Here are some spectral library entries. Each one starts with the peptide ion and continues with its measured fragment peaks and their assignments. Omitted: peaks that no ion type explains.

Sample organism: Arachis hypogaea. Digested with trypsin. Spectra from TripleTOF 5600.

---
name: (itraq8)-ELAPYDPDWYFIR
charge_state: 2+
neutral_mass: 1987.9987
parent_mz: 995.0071
moz: [136.0737, 159.0910, 175.1179, 271.1712, 305.2130, 376.1497, 418.2368, 434.2482, 435.2738, 519.3427, 547.3466, 590.3743, 618.3818, 715.4235, 784.4130, 878.4852, 1371.6537, 1442.6470]
abundance: [5, 13, 18, 4, 11, 6, 6, 100, 10, 13, 37, 19, 62, 5, 85, 6, 38, 24]
assignment: ["Y immonium", "W immonium", "y_1", "y_2-NH3", "intact tag", "int(PYD)", "y_3-NH3", "b_1", "y_3", "a_2", "b_2", "a_3", "b_3", "b_4", "y_5", "b_5", "y_10", "y_11"]
Reliability: 99%